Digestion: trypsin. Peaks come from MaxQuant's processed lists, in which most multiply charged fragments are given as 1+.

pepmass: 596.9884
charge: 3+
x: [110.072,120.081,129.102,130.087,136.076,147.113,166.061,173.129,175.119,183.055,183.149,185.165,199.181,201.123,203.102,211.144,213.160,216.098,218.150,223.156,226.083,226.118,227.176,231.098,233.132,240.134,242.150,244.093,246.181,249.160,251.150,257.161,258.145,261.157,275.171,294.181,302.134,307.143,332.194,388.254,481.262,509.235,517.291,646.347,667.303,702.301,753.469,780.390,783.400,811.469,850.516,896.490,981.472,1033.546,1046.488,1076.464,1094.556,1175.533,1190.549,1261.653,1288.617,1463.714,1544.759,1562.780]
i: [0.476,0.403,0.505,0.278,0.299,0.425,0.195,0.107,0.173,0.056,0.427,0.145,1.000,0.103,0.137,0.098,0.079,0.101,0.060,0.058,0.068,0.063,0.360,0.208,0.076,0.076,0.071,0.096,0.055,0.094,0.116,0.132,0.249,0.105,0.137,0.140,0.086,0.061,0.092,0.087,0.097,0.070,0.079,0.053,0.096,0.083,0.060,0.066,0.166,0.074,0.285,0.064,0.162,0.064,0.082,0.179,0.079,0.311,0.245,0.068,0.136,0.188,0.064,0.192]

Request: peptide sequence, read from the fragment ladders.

The precursor ion at m/z 596.9884 carries charge 3+, so its neutral mass is 1787.943 Da.

We read the y series from the C-terminus, starting from water plus a proton (19.018):
y1 147.113: +128.095 = K
y2 275.171: +128.058 = Q
y3 388.254: +113.083 = L/I
y5 646.347: +258.093 = possibly E + E
y6 783.400: +137.053 = H
y7 896.490: +113.090 = L/I
y8 1033.546: +137.056 = H
y10 1261.653: +228.107 = possibly D + L/I, or E + V, or M + P
y12 1463.714: +202.061 = possibly A + M, or D + S
y13 1562.780: +99.066 = V
Difference between MH+ and the last y ion: 226.17 = possibly L/I + L/I

That gives (226.17 Da)V(202.061 Da)(228.107 Da)HLH(258.093 Da)LQK; these steps do not settle the rest. Mass does not tell L from I, so L stands for either.

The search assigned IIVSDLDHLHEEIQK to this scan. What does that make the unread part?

226.17 Da is II, whose residues add up to 226.168.
202.061 Da is SD, whose residues add up to 202.059.
228.107 Da is LD, whose residues add up to 228.111.
258.093 Da is EE, whose residues add up to 258.085.
Peptide mass: 1787.942 Da (calculated).

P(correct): 0.99
Peak annotations: 110.072 -> imm. H | 129.102 -> y1-H2O+ | 130.087 -> y1-NH3+ | 147.113 -> y1+ | 199.181 -> a2+ | 227.176 -> b2+ | 257.161 -> y2-H2O+ | 258.145 -> y2-NH3+ | 275.171 -> y2+ | 302.134 -> int(VSD) | 388.254 -> y3+ | 509.235 -> int(LHEE) | 646.347 -> y5+ | 783.400 -> y6+ | 896.490 -> y7+ | 1033.546 -> y8+ | 1261.653 -> y10+ | 1463.714 -> y12+ | 1544.759 -> y13-H2O+ | 1562.780 -> y13+